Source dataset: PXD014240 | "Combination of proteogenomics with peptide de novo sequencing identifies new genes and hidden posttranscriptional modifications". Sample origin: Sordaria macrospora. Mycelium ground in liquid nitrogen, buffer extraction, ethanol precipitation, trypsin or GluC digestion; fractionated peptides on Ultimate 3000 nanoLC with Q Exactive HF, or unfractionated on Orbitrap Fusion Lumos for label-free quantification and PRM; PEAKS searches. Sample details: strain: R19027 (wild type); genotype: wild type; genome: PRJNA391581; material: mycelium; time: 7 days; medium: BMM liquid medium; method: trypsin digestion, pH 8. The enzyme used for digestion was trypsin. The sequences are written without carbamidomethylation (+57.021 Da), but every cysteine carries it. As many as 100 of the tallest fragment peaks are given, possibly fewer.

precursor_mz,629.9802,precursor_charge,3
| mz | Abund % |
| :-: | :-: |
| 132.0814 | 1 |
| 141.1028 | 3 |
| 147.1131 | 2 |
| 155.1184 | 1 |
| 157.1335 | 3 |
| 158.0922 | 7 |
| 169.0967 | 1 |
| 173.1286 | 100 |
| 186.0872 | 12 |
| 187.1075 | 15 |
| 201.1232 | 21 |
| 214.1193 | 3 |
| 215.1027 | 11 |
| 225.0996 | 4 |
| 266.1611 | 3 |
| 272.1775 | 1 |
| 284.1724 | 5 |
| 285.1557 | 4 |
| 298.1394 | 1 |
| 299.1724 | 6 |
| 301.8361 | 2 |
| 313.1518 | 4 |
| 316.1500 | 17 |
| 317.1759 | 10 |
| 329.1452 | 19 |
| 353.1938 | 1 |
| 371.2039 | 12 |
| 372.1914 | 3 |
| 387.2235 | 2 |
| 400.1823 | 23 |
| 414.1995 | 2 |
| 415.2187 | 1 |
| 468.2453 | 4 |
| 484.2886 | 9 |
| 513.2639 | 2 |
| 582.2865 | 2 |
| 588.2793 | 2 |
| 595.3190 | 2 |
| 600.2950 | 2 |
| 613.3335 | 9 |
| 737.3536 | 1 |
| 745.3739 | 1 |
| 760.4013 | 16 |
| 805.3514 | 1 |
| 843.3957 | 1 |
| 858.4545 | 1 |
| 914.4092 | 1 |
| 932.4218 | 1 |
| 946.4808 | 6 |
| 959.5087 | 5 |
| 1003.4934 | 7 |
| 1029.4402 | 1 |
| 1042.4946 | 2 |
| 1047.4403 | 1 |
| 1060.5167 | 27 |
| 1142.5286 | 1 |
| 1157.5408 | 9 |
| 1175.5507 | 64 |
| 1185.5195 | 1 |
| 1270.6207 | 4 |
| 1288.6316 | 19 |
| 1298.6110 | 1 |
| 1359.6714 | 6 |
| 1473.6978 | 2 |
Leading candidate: TVDVNAIDGGWFEISHK (0.99)
Modified residues: none
Elemental formula: C85H126N22O27
Theoretical neutral mass: 1886.9163 Da
Explained intensity: 90%
Bonds covered: 15 of 16
Source protein: Probable dipeptidyl-aminopeptidase B (SMACR_05958, A0A8S8ZUQ2)
Species: Sordaria macrospora
Stretches of unproven order: T1-V2
Annotated peaks: 147.1131 (y(1)+), 284.1724 (y(2)+), 371.2039 (y(3)+), 484.2886 (y(4)+), 613.3335 (y(5)+), 760.4013 (y(6)+), 946.4808 (y(7)+), 1003.4934 (y(8)+), 1060.5167 (y(9)+), 1175.5507 (y(10)+), 588.2793 (y(10)++), 1288.6316 (y(11)+), 1359.6714 (y(12)+), 1473.6978 (y(13)+), 737.3536 (y(13)++), 201.1232 (b(2)+), 316.1500 (b(3)+), 415.2187 (b(4)+), 600.2950 (b(6)+), 266.1611 (y(2)-H2O+), 353.1938 (y(3)-H2O+), 595.3190 (y(5)-H2O+), 372.1914 (y(6)-NH3++), 1157.5408 (y(10)-H2O+), 1270.6207 (y(11)-H2O+), 298.1394 (b(3)-H2O+), 582.2865 (b(6)-H2O+), 173.1286 (a(2)+), 387.2235 (a(4)+), 158.0922 (int NA-CO), 186.0872 (int NA), 187.1075 (int VD-CO), 214.1193 (int VN), 215.1027 (int VD), 225.0996 (int SH), 285.1557 (int VNA), 299.1724 (int NAI), 329.1452 (int DVN), 400.1823 (int DVNA), 414.1995 (int NAID)